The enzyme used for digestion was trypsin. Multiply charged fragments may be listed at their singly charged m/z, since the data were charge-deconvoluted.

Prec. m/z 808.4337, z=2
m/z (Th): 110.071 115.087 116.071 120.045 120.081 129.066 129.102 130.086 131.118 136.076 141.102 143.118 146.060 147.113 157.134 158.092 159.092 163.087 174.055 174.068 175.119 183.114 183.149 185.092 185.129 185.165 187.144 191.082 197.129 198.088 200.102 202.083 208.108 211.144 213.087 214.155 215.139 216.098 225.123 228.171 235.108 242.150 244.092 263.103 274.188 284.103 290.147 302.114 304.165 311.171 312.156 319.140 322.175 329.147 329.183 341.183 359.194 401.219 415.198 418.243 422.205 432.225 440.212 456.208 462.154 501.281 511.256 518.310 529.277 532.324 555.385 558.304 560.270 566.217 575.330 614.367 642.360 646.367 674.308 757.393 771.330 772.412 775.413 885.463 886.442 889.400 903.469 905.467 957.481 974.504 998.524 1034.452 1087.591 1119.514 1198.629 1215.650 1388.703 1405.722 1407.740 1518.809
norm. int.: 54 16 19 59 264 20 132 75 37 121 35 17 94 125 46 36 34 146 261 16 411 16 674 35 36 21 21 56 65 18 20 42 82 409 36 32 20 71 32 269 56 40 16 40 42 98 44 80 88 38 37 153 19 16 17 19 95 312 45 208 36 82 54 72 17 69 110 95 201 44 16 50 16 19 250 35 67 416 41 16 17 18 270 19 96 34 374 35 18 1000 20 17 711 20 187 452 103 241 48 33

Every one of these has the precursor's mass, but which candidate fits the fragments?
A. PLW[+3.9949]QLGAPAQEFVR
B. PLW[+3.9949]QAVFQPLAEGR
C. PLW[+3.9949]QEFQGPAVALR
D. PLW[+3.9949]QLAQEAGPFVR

The answer is PLW[+3.9949]QLAQEAGPFVR, option D. Matched b and y ions: 11 for A, 11 for B, 8 for C and 16 for D.

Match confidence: 0.90
What each peak is:
120.081 → F immonium
129.066 → int(AG)
157.134 → int(LA-CO)
158.092 → y1-NH3
159.092 → W immonium
175.119 → y1
183.149 → a2
185.129 → int(LA)
200.102 → int(AQ)
211.144 → b2
214.155 → int(QL-CO)
242.150 → int(QL)
274.188 → y2
304.165 → int(LW[+3.9949])
319.140 → int(W[+3.9949]Q)
329.147 → int(AQE)
401.219 → b3
432.225 → int(LW[+3.9949]Q)
501.281 → y4-NH3
518.310 → y4
529.277 → b4
558.304 → y5-NH3
575.330 → y5
614.367 → a5
642.360 → b5
646.367 → y6
757.393 → y7-H2O
775.413 → y7
885.463 → y8-H2O
886.442 → y8-NH3
903.469 → y8
957.481 → y9-NH3
974.504 → y9
1087.591 → y10
1198.629 → y11-NH3
1215.650 → y11
1388.703 → y12-NH3
1405.722 → y12
1518.809 → y13